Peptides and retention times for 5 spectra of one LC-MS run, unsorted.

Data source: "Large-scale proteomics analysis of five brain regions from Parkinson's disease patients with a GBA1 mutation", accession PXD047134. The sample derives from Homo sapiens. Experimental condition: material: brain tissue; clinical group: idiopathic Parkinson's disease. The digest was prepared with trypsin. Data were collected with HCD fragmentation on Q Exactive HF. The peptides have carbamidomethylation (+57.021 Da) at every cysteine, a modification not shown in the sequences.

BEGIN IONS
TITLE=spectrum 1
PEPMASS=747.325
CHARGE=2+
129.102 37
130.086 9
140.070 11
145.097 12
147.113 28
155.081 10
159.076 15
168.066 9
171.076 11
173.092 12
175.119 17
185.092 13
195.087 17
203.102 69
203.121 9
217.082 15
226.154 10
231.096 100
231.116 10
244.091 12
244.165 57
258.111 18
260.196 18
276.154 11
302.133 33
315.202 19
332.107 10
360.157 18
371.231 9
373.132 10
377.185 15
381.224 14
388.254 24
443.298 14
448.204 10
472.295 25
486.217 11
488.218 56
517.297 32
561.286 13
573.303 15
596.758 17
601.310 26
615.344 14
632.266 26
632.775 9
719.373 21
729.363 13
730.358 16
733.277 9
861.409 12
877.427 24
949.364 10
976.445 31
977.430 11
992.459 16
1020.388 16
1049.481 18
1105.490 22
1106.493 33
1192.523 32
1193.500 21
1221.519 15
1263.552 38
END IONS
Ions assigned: y_1 at 147.113 | y_2 at 244.165 | y_3 at 315.202 | y_4 at 443.298 | y_6 at 615.344 | y_8 at 861.409 | y_9 at 976.445 | y_10 at 1105.490 | y_11 at 1192.523 | y_11(2+) at 596.758 | y_12 at 1263.552 | b_2 at 231.096 | b_3 at 302.133 | y_1-H2O at 129.102 | y_1-NH3 at 130.086 | y_2-H2O at 226.154 | y_7-NH3 at 729.363 | a_2 at 203.102 | int. SED at 332.107
Proposed peptides:
1. TEASEDDMGDKAPK | 0.99
RT (min): 25.9

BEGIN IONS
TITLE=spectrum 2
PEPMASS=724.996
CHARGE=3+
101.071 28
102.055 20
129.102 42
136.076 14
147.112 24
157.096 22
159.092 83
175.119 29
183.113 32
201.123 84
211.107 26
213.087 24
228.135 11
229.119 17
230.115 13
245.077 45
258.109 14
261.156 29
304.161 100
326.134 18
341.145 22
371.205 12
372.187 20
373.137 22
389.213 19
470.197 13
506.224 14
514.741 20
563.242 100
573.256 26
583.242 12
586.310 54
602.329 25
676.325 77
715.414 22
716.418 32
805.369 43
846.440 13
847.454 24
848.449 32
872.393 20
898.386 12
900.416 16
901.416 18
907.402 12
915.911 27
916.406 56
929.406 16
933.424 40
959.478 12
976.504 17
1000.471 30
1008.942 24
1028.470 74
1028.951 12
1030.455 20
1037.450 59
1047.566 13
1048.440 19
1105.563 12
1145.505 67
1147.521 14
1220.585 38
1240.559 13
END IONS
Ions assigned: y_1 at 175.119 | y_2 at 304.161 | y_4 at 506.224 | y_5 at 563.242 | y_6 at 676.325 | y_7 at 805.369 | y_8 at 933.424 | y_9 at 1048.440 | y_10 at 1145.505 | y_10(2+) at 573.256 | y_15(2+) at 872.393 | y_16(2+) at 915.911 | y_17(2+) at 1008.942 | y_18(2+) at 1037.450 | b_2 at 157.096 | b_5 at 586.310 | b_8 at 900.416 | b_9 at 1028.470 | b_9(2+) at 514.741 | b_11 at 1240.559 | y_8-NH3 at 916.406 | y_9-H2O at 1030.455 | y_16-NH3(2+) at 907.402 | y_18-NH3(2+) at 1028.951 | a_2 at 129.102 | a_9 at 1000.471 | int. PD at 213.087 | int. QE-CO at 230.115 | int. DE at 245.077 | int. QE at 258.109 | int. QPD at 341.145 | int. DQE at 373.137 | Imm-Q at 101.071 | Imm-E at 102.055 | Imm-W at 159.092 | b_8+i at 901.416
Proposed peptides:
1. VGWSRPGCQPDQELGSDER | 0.99
RT (min): 75.1

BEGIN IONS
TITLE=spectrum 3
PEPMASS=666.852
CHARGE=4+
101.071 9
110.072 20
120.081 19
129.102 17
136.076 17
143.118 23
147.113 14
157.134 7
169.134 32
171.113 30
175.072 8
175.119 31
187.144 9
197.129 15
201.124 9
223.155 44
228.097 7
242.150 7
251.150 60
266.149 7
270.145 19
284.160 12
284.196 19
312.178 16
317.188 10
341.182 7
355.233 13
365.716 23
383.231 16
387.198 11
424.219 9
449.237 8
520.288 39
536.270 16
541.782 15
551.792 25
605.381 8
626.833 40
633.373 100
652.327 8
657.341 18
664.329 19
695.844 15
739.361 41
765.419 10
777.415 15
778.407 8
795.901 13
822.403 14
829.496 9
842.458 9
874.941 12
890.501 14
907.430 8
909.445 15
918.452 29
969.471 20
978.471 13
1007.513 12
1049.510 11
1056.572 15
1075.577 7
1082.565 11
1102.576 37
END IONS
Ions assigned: y_1 at 175.119 | y_2 at 312.178 | y_3 at 449.237 | y_4 at 536.270 | y_5 at 664.329 | y_6 at 777.415 | y_7 at 890.501 | y_9 at 1102.576 | y_9(2+) at 551.792 | y_11(2+) at 652.327 | y_12(2+) at 695.844 | y_13(2+) at 739.361 | y_14(2+) at 795.901 | y_16(2+) at 874.941 | y_17(2+) at 918.452 | b_2 at 251.150 | b_5 at 520.288 | b_6 at 633.373 | b_6(2+) at 317.188 | b_7(2+) at 365.716 | b_8 at 829.496 | y_17-H2O(2+) at 909.445 | y_19-H2O(2+) at 1007.513 | a_2 at 223.155 | a_6 at 605.381 | int. PV-CO at 169.134 | int. SS at 175.072 | int. PV at 197.129 | int. LS at 201.124 | int. LQ at 242.150 | int. PVS-H2O at 266.149 | int. PTA at 270.145 | int. PVS at 284.160 | int. PVSG at 341.182 | int. LLQ at 355.233 | int. IPTA at 383.231 | Imm-Q at 101.071 | Imm-H at 110.072
Proposed peptides:
1. HIPTALPVSGTLSSSNPDLLQSHHR | 0.99
RT (min): 112.8

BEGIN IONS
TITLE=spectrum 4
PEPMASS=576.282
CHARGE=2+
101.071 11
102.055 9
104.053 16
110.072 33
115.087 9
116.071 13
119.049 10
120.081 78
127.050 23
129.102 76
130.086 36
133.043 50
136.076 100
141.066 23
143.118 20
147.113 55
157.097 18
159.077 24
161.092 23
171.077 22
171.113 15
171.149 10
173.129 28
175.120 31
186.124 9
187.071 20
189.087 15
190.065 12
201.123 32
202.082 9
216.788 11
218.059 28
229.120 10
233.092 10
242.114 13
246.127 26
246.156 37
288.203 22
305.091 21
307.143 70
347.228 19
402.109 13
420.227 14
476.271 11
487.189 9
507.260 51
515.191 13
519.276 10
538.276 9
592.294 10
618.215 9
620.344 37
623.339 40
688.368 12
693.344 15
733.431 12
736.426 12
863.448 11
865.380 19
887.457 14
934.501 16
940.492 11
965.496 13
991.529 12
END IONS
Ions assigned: y_1 at 147.113 | y_3 at 347.228 | y_4 at 476.271 | y_5 at 623.339 | y_6 at 736.426 | y_8 at 965.496 | b_2 at 187.071 | y_1-H2O at 129.102 | y_1-NH3 at 130.086 | a_2 at 159.077 | Imm-E at 102.055 | Imm-F at 120.081
Proposed peptides:
1. ADDNIFETVK | 0.99
RT (min): 95.0

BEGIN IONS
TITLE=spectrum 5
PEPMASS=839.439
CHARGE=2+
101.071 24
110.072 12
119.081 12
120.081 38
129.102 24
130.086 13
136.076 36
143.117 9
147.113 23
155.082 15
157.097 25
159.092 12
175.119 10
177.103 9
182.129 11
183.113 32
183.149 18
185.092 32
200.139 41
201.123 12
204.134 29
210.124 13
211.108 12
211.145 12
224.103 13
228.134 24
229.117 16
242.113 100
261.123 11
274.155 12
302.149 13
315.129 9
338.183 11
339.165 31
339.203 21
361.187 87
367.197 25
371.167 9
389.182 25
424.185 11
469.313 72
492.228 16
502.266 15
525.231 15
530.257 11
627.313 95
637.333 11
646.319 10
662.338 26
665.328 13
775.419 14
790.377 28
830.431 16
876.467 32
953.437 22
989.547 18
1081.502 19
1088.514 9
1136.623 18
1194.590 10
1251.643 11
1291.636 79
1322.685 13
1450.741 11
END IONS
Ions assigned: y_1 at 147.113 | y_4 at 492.228 | y_6 at 662.338 | y_7 at 775.419 | y_8 at 876.467 | y_9 at 989.547 | y_10 at 1136.623 | y_11 at 1251.643 | y_12 at 1322.685 | y_13 at 1450.741 | b_2 at 228.134 | y_1-H2O at 129.102 | y_1-NH3 at 130.086 | b_2-H2O at 210.124 | b_2-NH3 at 211.108 | b_3-H2O at 338.183 | b_3-NH3 at 339.165 | b_5-NH3 at 525.231 | a_1 at 101.071 | a_2 at 200.139 | precursor-H2O(2+) at 830.431 | int. QAD at 315.129 | Imm-F at 120.081
Proposed peptides:
1. QVQADFITLGLSEEK | 0.99
RT (min): 142.6